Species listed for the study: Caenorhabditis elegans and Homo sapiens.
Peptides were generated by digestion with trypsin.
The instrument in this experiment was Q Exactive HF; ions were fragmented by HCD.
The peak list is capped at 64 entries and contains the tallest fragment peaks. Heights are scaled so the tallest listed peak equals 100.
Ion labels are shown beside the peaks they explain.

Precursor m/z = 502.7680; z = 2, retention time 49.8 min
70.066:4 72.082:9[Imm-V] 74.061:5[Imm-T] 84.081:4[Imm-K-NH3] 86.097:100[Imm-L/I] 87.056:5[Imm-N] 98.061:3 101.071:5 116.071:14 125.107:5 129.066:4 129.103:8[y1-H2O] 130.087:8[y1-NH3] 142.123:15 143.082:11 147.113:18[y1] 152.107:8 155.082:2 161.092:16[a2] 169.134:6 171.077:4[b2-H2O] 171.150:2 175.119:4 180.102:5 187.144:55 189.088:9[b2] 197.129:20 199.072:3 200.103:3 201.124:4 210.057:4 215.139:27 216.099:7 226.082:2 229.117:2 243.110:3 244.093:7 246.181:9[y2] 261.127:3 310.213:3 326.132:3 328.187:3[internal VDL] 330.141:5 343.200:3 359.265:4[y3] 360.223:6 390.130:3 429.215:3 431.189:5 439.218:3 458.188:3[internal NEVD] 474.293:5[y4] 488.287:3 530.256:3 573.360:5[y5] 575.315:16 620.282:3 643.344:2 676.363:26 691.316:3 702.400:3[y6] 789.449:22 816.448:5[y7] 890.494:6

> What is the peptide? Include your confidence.
STNEVDLVK, 99%

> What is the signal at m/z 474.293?
m/z 474.293 = y4; the last 4 residues (DLVK), charge 1+.

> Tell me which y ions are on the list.
y1, y2, y3, y4, y5, y6 and y7.